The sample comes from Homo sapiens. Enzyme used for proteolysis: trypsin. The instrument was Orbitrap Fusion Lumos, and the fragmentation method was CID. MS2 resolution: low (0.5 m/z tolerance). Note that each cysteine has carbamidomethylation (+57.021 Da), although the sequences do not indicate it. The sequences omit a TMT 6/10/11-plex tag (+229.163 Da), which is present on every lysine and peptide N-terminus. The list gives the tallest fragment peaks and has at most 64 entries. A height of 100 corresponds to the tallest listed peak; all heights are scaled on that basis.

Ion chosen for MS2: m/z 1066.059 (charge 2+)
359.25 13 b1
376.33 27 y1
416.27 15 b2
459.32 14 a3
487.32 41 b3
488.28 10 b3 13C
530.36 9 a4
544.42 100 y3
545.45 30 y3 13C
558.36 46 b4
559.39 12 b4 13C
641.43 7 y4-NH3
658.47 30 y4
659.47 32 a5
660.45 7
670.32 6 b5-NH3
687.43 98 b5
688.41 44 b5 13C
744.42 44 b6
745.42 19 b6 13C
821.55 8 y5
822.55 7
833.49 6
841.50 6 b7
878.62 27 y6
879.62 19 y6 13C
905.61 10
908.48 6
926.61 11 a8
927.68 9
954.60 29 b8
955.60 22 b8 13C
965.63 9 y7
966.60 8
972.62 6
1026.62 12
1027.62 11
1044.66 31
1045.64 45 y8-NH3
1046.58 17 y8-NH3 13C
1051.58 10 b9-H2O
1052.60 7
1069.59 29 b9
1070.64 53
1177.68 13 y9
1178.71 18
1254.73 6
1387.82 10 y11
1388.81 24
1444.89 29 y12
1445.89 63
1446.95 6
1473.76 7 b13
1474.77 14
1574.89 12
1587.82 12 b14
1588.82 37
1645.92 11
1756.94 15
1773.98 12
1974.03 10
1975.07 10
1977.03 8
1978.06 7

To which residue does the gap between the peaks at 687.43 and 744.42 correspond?
That is a gap of 56.99, so it matches glycine (G) (residue mass 57.02).

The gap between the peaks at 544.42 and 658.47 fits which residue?
Subtraction gives 114.05, which matches the residue mass of asparagine (N) (114.04).

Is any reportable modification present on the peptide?
No modifications to list.

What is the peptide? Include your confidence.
{"EGAAEGPLDPSGYNPAK": "99%"}

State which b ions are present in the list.
b1, b2, b3, b4, b5, b6, b7, b8, b9, b13 and b14.

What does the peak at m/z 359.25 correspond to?
The peak at m/z 359.25 is the ion b1, which here means the first residue (E), charge 1+.

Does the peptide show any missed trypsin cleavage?
Zero.